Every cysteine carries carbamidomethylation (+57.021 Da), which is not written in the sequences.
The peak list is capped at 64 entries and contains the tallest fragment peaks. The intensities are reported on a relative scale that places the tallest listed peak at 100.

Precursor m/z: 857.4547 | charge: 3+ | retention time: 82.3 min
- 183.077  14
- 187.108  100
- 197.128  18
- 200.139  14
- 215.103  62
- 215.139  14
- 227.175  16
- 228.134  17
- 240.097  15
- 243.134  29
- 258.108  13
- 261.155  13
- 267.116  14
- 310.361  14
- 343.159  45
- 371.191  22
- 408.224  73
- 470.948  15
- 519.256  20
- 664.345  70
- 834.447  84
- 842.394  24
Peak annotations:
y3	261.16
y4	408.22
y7	664.35
y9	834.45
b2	215.10
b3	343.16
b7	842.39
y5-NH3	519.26
a2	187.11
internal VQ-CO	200.14
internal LE-CO	215.14
internal LL	227.18
internal VQ	228.13
internal EQ-H2O	240.10
internal LE	243.13
internal EQ	258.11
internal QLE	371.19
ID: DVQLEQELLLEAQNLGLGAQFGGK (0.90)
Elemental formula: C113H184N30O38
Share of listed intensity explained: 89%
Backbone bonds with an ion: 7 of 23
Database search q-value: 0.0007
Neutral mass: 2569.342 Da
Order taken from the database: D1-V2, L4-E7, L8-L15, G16-L17, G18-Q20, G22-K24

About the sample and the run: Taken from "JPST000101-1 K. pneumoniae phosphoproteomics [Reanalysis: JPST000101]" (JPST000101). The sample originates from Klebsiella pneumoniae. Experimental condition: extract: phosphopeptide enrichment. The digestion used trypsin. Data acquired on TripleTOF 5600.